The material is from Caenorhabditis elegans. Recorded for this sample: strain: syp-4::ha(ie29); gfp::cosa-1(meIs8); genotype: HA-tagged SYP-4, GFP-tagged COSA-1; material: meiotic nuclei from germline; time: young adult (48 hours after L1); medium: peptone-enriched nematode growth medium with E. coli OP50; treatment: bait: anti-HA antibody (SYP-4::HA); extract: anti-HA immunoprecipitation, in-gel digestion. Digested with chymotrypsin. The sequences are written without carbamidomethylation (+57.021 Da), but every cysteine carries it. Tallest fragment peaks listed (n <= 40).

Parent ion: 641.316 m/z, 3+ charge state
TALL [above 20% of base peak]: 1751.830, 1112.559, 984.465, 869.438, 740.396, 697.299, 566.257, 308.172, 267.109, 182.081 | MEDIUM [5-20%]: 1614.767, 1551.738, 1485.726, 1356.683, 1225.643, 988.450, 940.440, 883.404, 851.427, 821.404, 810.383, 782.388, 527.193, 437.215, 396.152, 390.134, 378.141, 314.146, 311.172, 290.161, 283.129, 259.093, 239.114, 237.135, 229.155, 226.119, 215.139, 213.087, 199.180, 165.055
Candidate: GIHEEMLKDEVRTTTY
Posterior probability: 99%
Monoisotopic mass: 1920.9251 Da | Matched intensity: 82% | Bonds covered: 11 of 15 | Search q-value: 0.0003 | Protein: Protein arginine N-methyltransferase 1 (prmt-1, Q9U2X0) | Position in protein: 35-50 | Species: Caenorhabditis elegans | Precursor neutral mass: 1920.926 Da | Order not shown by the fragments: G1-I2, V11-T14
Fragment assignments: y1 182.081 | internal HE-CO 239.114 | internal EE 259.093 | internal HE 267.109 | y2 283.129 | b3-H2O 290.161 | b3 308.172 | internal HEE-H2O 378.141 | internal EEM 390.134 | internal HEE 396.152 | b4 437.215 | internal HEEM 527.193 | b5 566.257 | b6 697.299 | y6 740.396 | a7 782.388 | b7 810.383 | y7-H2O 851.427 | y7 869.438 | y8 984.465 | y9 1112.559 | y10 1225.643 | y11 1356.683 | y12 1485.726 | y13 1614.767 | y14 1751.830